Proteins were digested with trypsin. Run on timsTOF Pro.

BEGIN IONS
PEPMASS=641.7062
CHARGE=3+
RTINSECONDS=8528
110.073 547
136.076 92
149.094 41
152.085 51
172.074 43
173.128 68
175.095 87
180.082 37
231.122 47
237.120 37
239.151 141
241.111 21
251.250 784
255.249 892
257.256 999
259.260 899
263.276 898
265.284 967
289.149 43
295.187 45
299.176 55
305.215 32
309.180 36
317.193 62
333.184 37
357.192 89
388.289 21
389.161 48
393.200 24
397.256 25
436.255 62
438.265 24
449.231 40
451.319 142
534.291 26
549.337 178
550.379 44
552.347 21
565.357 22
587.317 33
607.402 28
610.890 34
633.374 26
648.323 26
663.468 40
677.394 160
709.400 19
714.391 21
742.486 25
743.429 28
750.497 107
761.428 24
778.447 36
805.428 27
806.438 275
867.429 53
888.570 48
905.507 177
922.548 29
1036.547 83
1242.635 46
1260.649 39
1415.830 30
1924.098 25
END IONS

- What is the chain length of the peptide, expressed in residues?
  Length: 11 residues.

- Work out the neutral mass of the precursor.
  Result 1922.097 Da; calc: (m/z − 1.00728) × 3.

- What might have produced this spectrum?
  (tmtpro)-MIQEVMHSLVK(tmtpro) [99%]

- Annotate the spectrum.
  y1 +K(tmtpro) 451.319
y2 +V 550.379
y3 +L 663.468
y4 +S 750.497
b1 +(tmtpro)-M 436.255
b2 +I 549.337
b3 +Q 677.394
b4 +E 806.438
b5 +V 905.507
b6 +M 1036.547
b7^2+ +H 587.317
b8 +S 1260.649
b8-18 1242.635
a4 778.447
immonium H 110.073
intact tag 305.215

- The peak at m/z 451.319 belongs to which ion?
  m/z 451.319 is y1: the last residue (K), charge 1+.

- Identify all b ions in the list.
  b1, b2, b3, b4, b5, b6, b7 and b8.

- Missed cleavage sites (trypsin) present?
  Count: 0.

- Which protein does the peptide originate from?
  Exocyst complex component 2 (Exoc2, G3GWX0), residues 505 to 515.